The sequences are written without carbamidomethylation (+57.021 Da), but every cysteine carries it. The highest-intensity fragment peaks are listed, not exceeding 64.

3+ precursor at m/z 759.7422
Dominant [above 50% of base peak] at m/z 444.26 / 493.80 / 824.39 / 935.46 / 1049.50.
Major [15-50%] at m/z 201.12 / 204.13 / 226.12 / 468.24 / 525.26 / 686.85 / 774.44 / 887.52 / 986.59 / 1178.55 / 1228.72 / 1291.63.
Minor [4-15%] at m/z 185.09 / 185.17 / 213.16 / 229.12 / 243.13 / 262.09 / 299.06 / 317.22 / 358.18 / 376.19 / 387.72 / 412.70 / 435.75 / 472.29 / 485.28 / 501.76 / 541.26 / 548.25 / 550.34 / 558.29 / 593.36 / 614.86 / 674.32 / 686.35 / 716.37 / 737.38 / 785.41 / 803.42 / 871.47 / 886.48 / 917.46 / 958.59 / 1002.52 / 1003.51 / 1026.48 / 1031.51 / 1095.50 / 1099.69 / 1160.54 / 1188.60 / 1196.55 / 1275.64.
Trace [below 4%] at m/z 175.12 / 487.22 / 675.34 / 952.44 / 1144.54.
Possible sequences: {"[Carbamyl]-HLRPGGILVLEPQPWSSYGK": 0.90}
Mods: carbamylation on the N-terminus | Formula: C105H161N29O28 | Theoretical neutral mass: 2276.2066 Da | Intensity explained: 64% | Residues the ladder does not order: H1-I7, P14-W15, S16-Y18, G19-K20
Fragment ions: 185.17 internal LV-CO; 204.13 y2; 213.16 internal LV; 226.12 internal PQ; 243.13 internal LE; 387.72 b7++; 412.70 y7++; 435.75 b8-NH3++; 444.26 b8++; 485.28 b9-NH3++; 493.80 b9++; 525.26 y9++; 541.26 y5; 550.34 b10++; 614.86 b11++; 686.85 y12-H2O++; 774.44 b7; 824.39 y7; 887.52 b8; 952.44 y8; 958.59 a9; 986.59 b9; 1049.50 y9; 1160.54 y10-H2O; 1178.55 y10; 1228.72 b11; 1291.63 y11

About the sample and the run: Source organism: Homo sapiens. Digestion: trypsin. Ion dissociation was performed by HCD.